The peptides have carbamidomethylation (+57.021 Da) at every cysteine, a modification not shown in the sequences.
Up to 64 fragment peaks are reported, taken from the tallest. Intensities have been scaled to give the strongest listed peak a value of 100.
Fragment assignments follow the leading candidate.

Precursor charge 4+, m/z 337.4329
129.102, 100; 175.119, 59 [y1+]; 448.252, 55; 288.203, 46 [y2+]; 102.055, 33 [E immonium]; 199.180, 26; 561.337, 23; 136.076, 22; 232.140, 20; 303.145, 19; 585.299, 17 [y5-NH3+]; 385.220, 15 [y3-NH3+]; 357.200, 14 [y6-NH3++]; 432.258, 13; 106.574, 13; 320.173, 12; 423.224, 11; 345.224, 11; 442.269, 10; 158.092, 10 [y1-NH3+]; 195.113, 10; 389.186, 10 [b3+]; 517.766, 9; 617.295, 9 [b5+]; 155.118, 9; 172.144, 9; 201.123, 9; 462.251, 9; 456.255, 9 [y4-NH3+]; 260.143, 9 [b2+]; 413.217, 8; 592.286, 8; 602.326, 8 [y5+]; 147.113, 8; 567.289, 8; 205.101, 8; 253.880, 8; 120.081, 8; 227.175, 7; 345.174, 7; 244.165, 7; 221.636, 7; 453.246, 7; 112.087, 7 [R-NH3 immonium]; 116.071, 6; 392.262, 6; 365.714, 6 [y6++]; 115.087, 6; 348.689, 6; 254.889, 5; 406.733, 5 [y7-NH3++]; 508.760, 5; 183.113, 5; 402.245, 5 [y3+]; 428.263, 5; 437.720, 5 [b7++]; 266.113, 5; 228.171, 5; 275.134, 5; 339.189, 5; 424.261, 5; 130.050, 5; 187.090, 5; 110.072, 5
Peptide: KMEEVKEANIR 0.99
Molecular formula: C56H99N17O19S
Cleavages seen: 8 of 10
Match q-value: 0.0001
Protein match: Poly [ADP-ribose] polymerase 1 (PARP1, P09874)
Location: 442-452
Taxon: Homo sapiens
Order taken from the database: K1-M2, E4-V5

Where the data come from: The sample was taken from Homo sapiens. Sample conditions: strain: HEK-293T; material: cells. The protein sample was treated with trypsin for digestion. Setup: Q Exactive, HCD.